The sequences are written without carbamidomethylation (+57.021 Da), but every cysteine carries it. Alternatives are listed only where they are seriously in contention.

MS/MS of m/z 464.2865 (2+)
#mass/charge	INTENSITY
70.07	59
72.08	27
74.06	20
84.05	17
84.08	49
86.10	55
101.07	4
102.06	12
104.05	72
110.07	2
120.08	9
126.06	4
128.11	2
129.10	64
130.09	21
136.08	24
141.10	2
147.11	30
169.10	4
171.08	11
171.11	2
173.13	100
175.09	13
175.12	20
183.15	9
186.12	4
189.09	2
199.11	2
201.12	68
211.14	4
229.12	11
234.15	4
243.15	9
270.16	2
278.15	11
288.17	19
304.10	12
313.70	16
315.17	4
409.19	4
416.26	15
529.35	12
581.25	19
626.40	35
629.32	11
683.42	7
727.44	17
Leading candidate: TVTPIIQR
Estimated probability: 99%
Modifications: none
Elemental formula: C41H74N12O12
Monoisotopic mass: 926.5549 Da
Precursor error: +3.8 ppm
Measured neutral mass: 926.558 Da
Annotation: 173.13 [a2] | 201.12 [b2] | 70.07 [P immonium] | 86.10 [L/I immonium] | 626.40 [y5] | 72.08 [V immonium] | 74.06 [a1] | 175.12 [y1] | 84.05 [Q-NH3 immonium] | 727.44 [y6] | 313.70 [y5++] | 416.26 [y3] | 529.35 [y4] | 183.15 [internal-PI-CO] | 211.14 [internal-PI] | 101.07 [Q immonium] | 199.11 [internal-TP] | 171.11 [internal-TP-CO]

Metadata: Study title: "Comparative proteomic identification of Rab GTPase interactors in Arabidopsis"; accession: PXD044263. Sampled organism(s): Arabidopsis thaliana. Peptides were produced with trypsin as the protease. Mass spectrometer used: Q Exactive.